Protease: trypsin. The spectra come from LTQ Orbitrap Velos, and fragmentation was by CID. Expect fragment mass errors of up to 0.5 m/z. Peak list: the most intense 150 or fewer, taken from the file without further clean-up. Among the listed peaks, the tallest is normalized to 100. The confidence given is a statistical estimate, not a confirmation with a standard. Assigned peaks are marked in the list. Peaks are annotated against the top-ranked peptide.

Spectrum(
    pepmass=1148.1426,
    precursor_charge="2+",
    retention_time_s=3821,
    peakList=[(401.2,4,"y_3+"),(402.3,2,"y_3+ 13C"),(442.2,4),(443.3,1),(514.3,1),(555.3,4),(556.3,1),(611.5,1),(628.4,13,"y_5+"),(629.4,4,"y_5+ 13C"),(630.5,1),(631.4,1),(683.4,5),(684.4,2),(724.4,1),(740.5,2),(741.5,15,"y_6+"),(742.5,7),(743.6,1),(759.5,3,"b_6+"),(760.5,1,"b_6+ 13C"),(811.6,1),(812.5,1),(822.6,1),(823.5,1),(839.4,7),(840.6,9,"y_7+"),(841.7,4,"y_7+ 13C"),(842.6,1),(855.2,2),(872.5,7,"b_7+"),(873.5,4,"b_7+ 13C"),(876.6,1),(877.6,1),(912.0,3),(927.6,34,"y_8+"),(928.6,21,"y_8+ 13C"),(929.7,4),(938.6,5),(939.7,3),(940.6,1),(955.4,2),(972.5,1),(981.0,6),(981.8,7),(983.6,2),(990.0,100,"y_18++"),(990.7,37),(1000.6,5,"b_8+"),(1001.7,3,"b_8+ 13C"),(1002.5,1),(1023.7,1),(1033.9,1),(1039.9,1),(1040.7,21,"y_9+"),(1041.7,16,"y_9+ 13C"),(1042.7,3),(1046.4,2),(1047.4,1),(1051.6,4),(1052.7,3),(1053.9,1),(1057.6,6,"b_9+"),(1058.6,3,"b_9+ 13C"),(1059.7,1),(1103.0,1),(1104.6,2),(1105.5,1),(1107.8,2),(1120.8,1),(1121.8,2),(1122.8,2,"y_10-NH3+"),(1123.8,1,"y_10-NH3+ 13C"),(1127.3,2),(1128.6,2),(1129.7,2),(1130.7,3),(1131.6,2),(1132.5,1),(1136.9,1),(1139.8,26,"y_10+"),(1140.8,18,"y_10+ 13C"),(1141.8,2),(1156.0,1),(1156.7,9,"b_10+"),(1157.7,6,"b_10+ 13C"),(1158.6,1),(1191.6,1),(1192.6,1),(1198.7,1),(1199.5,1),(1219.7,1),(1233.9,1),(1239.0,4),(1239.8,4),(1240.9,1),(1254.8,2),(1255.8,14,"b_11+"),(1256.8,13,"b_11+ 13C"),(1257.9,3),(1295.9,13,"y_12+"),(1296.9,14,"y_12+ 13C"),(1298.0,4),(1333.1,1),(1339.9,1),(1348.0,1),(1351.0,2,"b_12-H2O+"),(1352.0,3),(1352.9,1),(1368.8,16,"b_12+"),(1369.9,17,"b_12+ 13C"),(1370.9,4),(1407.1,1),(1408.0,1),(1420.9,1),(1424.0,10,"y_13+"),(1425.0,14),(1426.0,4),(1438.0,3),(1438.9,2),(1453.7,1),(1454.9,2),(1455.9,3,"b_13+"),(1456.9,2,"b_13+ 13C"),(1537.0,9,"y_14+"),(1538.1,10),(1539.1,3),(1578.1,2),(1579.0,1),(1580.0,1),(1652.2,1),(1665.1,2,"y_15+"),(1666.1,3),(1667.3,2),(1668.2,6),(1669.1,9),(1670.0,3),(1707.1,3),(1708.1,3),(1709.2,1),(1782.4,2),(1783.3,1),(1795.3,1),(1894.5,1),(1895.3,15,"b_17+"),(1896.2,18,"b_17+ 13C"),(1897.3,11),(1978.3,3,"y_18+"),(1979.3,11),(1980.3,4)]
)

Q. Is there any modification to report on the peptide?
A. Yes, the peptide is modified: carbamidomethylation on the N-terminus.

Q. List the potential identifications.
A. (cam)-FLPSEQIQGVVISVINLEPR
Confidence: fairly high, 90%

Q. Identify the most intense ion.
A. You are looking at y_18++ at m/z 990.0, which corresponds to the last 18 residues (PSEQIQGVVISVINLEPR), charge 2+.

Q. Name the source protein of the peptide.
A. Cartilage intermediate layer protein 1 (CILP, O75339), residues 764 to 783.